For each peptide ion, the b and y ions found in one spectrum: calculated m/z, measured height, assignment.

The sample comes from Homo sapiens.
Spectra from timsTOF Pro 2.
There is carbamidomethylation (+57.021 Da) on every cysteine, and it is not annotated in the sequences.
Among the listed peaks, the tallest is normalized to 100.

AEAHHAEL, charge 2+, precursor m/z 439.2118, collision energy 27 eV
201.087; 12.83 <b2> / 261.145; 8.91 <y2>
272.124; 16.22 <b3> / 332.182; 13.20 <y3>
409.183; 20.85 <b4> / 469.241; 100.00 <y4>
546.242; 93.60 <b5> / 606.299; 32.79 <y5>
617.279; 43.31 <b6> / 677.337; 95.17 <y6>
746.322; 27.10 <b7> / 806.379; 20.50 <y7>

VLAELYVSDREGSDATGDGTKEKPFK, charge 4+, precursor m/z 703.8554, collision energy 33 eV
213.160; 100.00 <b2> / 284.197; 44.58 <b3>
648.372; 37.35 <y5> / 877.514; 59.03 <y7>
934.536; 42.16 <y8> / 939.939; 84.33 <b18++>
1049.563; 61.43 <y9> / 1062.514; 72.27 <y20++>
1106.584; 59.03 <y10> / 1144.046; 59.03 <y21++>

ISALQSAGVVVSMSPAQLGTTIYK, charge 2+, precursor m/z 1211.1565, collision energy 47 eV
310.176; 41.80 <y2> / 513.303; 31.35 <b5>
600.335; 46.26 <b6> / 625.356; 58.20 <y5>
671.372; 61.18 <b7> / 682.377; 92.53 <y6>
728.394; 83.59 <b8> / 795.461; 74.61 <y7>
827.462; 82.08 <b9> / 926.531; 100.00 <b10>
994.557; 62.70 <y9> / 1025.599; 55.22 <b11>
1091.609; 77.59 <y10> / 1112.631; 38.79 <b12>
1178.642; 34.33 <y11> / 1243.672; 67.19 <b13>
1309.682; 47.75 <y12> / 1330.703; 58.20 <b14>
1396.714; 79.10 <y13> / 1495.782; 55.22 <y14>

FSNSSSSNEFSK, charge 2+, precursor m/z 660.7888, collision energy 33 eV
235.108; 56.35 <b2> / 349.151; 58.84 <b3>
381.213; 15.82 <y3> / 436.183; 33.54 <b4>
510.256; 60.74 <y4> / 523.215; 44.31 <b5>
610.247; 28.49 <b6> / 624.299; 19.62 <y5>
697.279; 30.37 <b7> / 711.331; 34.81 <y6>
798.363; 54.44 <y7> / 885.395; 100.00 <y8>
940.364; 25.32 <b9> / 972.427; 51.27 <y9>
1086.470; 31.01 <y10> / 1087.433; 62.65 <b10>
1173.502; 22.16 <y11>

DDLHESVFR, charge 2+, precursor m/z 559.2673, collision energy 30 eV
231.061; 53.17 <b2> / 322.187; 13.18 <y2>
344.145; 20.46 <b3> / 421.256; 24.55 <y3>
481.204; 49.10 <b4> / 508.288; 38.18 <y4>
610.247; 25.00 <b5> / 637.330; 65.92 <y5>
697.279; 23.63 <b6> / 774.389; 100.00 <y6>
796.347; 15.91 <b7> / 887.473; 12.73 <y7>
943.416; 12.27 <b8>

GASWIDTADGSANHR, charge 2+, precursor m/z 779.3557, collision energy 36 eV
312.178; 36.18 <y2> / 402.177; 57.23 <b4>
426.221; 32.23 <y3> / 497.258; 63.82 <y4>
515.261; 60.55 <b5> / 584.290; 25.00 <y5>
630.288; 38.82 <b6> / 641.311; 100.00 <y6>
731.336; 25.00 <b7> / 756.338; 67.09 <y7>
802.373; 31.57 <b8> / 827.375; 69.73 <y8>
917.400; 13.82 <b9> / 928.423; 77.64 <y9>
1043.450; 61.18 <y10> / 1061.453; 16.44 <b11>
1156.534; 27.64 <y11> / 1246.533; 43.43 <b13>
1342.613; 14.48 <y12> / 1383.592; 25.66 <b14>
1429.646; 26.32 <y13>

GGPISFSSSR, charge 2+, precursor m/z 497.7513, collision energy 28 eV
212.103; 23.29 <b3> / 262.151; 10.50 <y2>
325.187; 8.22 <b4> / 349.183; 5.02 <y3>
412.219; 24.96 <b5> / 436.215; 22.83 <y4>
559.287; 6.85 <b6> / 583.283; 34.86 <y5>
670.315; 100.00 <y6> / 783.400; 20.09 <y7>
820.384; 7.46 <b9> / 880.452; 4.26 <y8>

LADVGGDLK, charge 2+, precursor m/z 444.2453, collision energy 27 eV
300.155; 17.82 <b3> / 375.224; 14.60 <y3>
399.224; 21.29 <b4> / 432.245; 46.78 <y4>
456.245; 16.33 <b5> / 489.267; 17.58 <y5>
513.267; 12.87 <b6> / 588.335; 11.63 <y6>
703.362; 100.00 <y7> / 774.399; 7.18 <y8>

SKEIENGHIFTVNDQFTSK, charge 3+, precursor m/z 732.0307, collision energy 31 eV
504.759; 100.00 <b9++> / 578.293; 34.33 <b10++>
610.320; 38.45 <y5> / 628.817; 28.39 <b11++>
725.346; 24.85 <y6> / 792.886; 33.72 <b14++>
925.458; 36.08 <y16++> / 938.458; 15.38 <y8>
989.979; 68.65 <y17++> / 1008.511; 5.92 <b9>
1024.490; 47.34 <b18++> / 1039.505; 44.97 <y9>
1186.574; 31.37 <y10>

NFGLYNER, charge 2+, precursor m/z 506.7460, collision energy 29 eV
262.119; 4.55 <b2> / 304.162; 3.57 <y2>
319.140; 7.00 <b3> / 418.204; 15.60 <y3>
432.224; 3.50 <b4> / 581.268; 29.88 <y4>
694.352; 21.07 <y5> / 709.330; 3.71 <b6>
751.373; 100.00 <y6> / 898.442; 14.00 <y7>

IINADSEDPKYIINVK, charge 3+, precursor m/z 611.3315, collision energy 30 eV
227.175; 6.73 <b2> / 341.218; 6.43 <b3>
360.224; 1.22 <y3> / 412.255; 7.76 <b4>
473.308; 2.14 <y4> / 487.805; 12.85 <y8++>
545.319; 6.94 <y9++> / 586.392; 8.98 <y5>
614.314; 4.08 <b6> / 623.801; 8.57 <b11++>
653.356; 7.76 <y11++> / 710.870; 27.05 <y12++>
743.357; 2.76 <b7> / 746.388; 16.74 <y13++>
749.456; 6.12 <y6> / 803.410; 100.00 <y14++>
858.384; 1.12 <b8> / 859.952; 11.22 <y15++>
877.551; 4.69 <y7> / 974.603; 4.49 <y8>
1089.630; 6.63 <y9> / 1246.595; 1.33 <b11>
1305.705; 2.35 <y11> / 1359.679; 2.96 <b12>
1420.732; 2.86 <y12>

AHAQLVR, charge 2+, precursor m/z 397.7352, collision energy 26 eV
209.103; 7.93 <b2> / 274.187; 1.32 <y2>
280.140; 5.30 <b3> / 387.271; 4.09 <y3>
408.199; 4.30 <b4> / 515.330; 19.58 <y4>
521.283; 3.70 <b5> / 586.367; 100.00 <y5>
620.352; 1.00 <b6> / 723.426; 1.52 <y6>